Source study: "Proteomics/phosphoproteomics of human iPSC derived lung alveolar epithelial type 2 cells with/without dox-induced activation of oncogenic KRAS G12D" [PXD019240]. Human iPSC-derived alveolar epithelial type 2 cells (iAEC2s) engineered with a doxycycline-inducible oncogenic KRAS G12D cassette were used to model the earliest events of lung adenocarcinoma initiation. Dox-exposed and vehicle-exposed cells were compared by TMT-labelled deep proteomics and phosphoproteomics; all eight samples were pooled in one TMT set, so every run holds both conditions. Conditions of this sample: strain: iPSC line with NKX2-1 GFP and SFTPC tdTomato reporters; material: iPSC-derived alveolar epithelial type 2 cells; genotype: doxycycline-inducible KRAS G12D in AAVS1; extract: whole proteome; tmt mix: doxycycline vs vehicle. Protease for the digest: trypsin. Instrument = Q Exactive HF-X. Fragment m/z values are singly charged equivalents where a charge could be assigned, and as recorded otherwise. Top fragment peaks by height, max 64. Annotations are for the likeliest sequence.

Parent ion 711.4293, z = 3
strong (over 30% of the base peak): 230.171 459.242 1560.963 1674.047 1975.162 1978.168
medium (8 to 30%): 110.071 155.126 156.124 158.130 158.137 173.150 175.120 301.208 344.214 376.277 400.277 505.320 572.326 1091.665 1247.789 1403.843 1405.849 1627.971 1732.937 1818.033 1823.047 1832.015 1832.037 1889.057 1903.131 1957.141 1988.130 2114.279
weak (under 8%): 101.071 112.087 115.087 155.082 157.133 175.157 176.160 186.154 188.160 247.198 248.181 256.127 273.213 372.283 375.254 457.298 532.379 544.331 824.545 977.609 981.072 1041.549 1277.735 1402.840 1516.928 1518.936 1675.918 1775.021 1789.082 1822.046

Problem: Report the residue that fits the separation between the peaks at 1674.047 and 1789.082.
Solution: That is a gap of 115.035, so it matches aspartate (D) (residue mass 115.027).

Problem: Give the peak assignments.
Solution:
tag ion	230.17
b2	459.24
y7	1560.96
y8	1674.05
y2	505.32
b8	1627.97
b3	572.33
y1	376.28
b1	344.21
y4	977.61
y9	1789.08
a3	544.33

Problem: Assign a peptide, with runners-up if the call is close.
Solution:
#1 [TMT6plex]-NDIPK[TMT6plex]EK[TMT6plex]DEK[TMT6plex], probability 99%

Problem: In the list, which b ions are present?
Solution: b1, b2, b3 and b8.

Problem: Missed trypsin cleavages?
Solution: 2, on the C-terminal side of K5 and K7.

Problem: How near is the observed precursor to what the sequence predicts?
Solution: From the calculated m/z, 711.4293, an error of 0.0 ppm follows.

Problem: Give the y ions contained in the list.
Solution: y1, y2, y4, y7, y8 and y9.